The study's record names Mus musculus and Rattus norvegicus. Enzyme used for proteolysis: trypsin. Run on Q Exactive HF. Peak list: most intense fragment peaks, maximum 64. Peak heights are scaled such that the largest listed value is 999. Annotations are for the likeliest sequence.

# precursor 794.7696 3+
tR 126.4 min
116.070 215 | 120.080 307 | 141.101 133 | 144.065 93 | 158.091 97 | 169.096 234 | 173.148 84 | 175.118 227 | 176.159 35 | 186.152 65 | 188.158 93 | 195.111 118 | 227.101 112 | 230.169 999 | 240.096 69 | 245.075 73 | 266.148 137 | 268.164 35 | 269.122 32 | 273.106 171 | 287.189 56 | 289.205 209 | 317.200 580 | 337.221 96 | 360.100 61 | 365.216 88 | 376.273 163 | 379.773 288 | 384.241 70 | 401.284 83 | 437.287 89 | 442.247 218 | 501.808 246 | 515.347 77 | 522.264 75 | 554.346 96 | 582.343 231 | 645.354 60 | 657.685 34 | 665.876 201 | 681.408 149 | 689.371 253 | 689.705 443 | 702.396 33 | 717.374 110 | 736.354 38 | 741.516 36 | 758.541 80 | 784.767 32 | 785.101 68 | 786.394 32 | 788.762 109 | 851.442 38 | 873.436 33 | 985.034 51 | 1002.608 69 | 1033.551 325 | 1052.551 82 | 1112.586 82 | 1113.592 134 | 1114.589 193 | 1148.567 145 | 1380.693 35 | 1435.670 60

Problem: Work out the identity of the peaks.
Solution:
- 376.273: y1 +K[+229.1629]
- 758.541: y4 +LIR
- 379.773: y4^2
- 437.287: y5^2 +D
- 1002.608: y6 +E
- 501.808: y6^2
- 665.876: y9^2 +NVD
- 851.442: y12^2 +QQD
- 985.034: y15^2 +PAV
- 1033.551: y16^2 +P
- 689.371: y16^3
- 317.200: b1 +[+229.1629]-S
- 582.343: b4 +PPA
- 681.408: b5 +V
- 1052.551: b8 +QQD
- 1380.693: b11 +NVD
- 515.347: y2-NH3
- 741.516: y4-NH3
- 289.205: a1
- 554.346: a4
- 788.762: precursor-H2O^3
- 266.148: PPA internal
- 268.164: PAV internal
- 360.100: DED internal
- 365.216: PPAV internal
- 230.169: tag ion
- 689.705: y16^3+i

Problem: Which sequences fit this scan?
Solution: [+229.1629]-SPPAVQQDNVDEDLIRK[+229.1629]
Confidence in the match: 0.99